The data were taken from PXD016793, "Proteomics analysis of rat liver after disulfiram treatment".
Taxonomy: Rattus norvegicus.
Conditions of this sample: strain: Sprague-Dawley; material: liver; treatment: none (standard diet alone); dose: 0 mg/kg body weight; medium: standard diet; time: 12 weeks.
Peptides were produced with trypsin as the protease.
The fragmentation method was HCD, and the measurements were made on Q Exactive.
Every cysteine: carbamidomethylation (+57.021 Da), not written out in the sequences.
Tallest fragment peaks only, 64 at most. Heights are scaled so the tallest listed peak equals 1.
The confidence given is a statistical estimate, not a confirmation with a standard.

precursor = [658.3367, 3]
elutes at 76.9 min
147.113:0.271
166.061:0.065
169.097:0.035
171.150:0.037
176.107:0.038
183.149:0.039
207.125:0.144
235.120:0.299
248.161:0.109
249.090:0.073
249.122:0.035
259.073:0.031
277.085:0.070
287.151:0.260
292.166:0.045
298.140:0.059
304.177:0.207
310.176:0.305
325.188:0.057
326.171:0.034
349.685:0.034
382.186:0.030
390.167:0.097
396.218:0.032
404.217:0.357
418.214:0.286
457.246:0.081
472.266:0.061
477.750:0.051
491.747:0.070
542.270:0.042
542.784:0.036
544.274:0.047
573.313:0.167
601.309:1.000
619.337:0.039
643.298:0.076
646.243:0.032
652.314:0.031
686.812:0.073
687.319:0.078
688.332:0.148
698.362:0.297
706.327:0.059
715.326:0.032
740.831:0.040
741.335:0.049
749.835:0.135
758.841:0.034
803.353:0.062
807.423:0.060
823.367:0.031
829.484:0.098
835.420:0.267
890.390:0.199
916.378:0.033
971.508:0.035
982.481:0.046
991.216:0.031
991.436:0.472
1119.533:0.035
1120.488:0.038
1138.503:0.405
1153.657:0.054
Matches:
  M[Oxidation]EIATEEPLNPIKQDTK 99%
Chemical formula: C84H141N21O31S | Precursor error: +3.0 ppm | Backbone bonds with an ion: 8 of 16 | Protein match: inorganic diphosphatase (Ppa2, D4A830) | Protein positions: 101-117 | Observed mass: 1971.988 Da | Residues whose order the peaks leave open: M1-E2, A4-E7, P8-L9, P11-I12, K13-D15
Ion assignments: 310.176 = y5++, 147.113 = y1, 248.161 = y2, 829.484 = y7, 390.167 = b3, 249.090 = a2, 277.085 = b2, 472.266 = y8++, 1153.657 = y10, 619.337 = y5, 326.171 = b3-CH4SO, 259.073 = b2-H2O
Likely also present: FRPAEPHFTSDGSSFYK [z=3] - 304.177 = b2, 457.246 = y3, 544.274 = y4, 601.309 = b5, 688.332 = y6, 698.362 = b6, 803.353 = y7, 835.420 = b7, 890.390 = y8, 991.436 = y9, 1138.503 = y10